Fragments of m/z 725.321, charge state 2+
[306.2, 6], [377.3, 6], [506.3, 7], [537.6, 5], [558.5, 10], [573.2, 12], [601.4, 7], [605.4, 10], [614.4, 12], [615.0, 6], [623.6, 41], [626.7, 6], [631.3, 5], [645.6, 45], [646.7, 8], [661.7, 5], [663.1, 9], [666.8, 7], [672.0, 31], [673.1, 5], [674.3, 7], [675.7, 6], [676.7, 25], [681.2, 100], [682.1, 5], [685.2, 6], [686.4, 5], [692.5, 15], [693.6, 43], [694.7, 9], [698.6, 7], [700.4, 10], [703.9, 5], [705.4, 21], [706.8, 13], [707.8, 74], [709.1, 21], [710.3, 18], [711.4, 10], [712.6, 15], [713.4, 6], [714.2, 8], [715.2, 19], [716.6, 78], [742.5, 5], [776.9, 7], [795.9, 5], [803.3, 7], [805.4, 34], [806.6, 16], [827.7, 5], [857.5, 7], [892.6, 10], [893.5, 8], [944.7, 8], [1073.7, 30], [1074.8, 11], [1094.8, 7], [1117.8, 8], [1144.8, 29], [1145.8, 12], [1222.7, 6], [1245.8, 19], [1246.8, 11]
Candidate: KVQDSSPDSEATDA (0.99)
PTMs: none; Explained intensity: 51%; Backbone bonds with an ion: 11 of 13; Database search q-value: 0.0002; Neutral mass: 1448.627 Da; Order taken from the database: K1-V2, D4-S5
Labelled peaks:
m/z 306.2: y3
m/z 377.3: y4
m/z 506.3: y5
m/z 558.5: b5
m/z 573.2: b11^2+
m/z 623.6: b12^2+
m/z 645.6: b6
m/z 646.7: b6 iso1
m/z 681.2: b13^2+
m/z 716.6: parent-H2O^2+
m/z 742.5: b7
m/z 805.4: y8
m/z 806.6: y8 iso1
m/z 857.5: b8
m/z 892.6: y9
m/z 944.7: b9
m/z 1073.7: b10
m/z 1074.8: b10 iso1
m/z 1094.8: y11
m/z 1144.8: b11
m/z 1145.8: b11 iso1
m/z 1222.7: y12
m/z 1245.8: b12
m/z 1246.8: b12 iso1

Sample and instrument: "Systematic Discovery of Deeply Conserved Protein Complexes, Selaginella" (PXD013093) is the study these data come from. Sample: Selaginella moellendorffii. Sample details: run type: fraction series; material: green tissue; extract: native protein extract, size exclusion chromatography; fraction: SEC fraction 06. Proteolytic enzyme: trypsin. Instrument used: Orbitrap Fusion Lumos. MS2 resolution: low (0.5 m/z tolerance).